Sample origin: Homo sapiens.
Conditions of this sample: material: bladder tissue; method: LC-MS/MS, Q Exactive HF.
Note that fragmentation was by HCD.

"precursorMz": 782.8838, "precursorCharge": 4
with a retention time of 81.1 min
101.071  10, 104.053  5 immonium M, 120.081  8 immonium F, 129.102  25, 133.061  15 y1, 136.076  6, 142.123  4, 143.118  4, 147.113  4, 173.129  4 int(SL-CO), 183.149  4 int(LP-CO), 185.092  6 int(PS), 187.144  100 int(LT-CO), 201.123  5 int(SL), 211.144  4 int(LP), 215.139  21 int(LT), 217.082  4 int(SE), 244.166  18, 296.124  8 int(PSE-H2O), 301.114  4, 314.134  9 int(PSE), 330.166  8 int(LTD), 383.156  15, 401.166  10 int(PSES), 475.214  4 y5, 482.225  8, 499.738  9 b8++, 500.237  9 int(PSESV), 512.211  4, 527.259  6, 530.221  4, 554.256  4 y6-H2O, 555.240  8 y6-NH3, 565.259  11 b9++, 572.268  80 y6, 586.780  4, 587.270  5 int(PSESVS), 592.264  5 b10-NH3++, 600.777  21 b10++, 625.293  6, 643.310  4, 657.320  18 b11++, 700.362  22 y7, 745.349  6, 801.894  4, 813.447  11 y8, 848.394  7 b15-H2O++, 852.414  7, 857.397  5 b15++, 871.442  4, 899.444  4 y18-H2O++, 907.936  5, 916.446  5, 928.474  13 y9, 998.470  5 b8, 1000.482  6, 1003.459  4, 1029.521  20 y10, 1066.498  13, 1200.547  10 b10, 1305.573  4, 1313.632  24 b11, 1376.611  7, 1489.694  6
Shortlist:
#1 KHNLFEDNMALPSESVSSLTDLKPPTGSN, probability 0.90
Theoretical neutral mass: 3127.5132 Da | Precursor mass error: -2.3 ppm | Intensity explained: 72% | Cleavages seen: 12 of 28 | Protein match: Protein Niban 1 (NIBAN1, Q9BZQ8) | Position in protein: 565-593 | Measured neutral mass: 3127.506 Da | Stretches of unproven order: K1-N8, P12-S15, V16-L19, P25-S28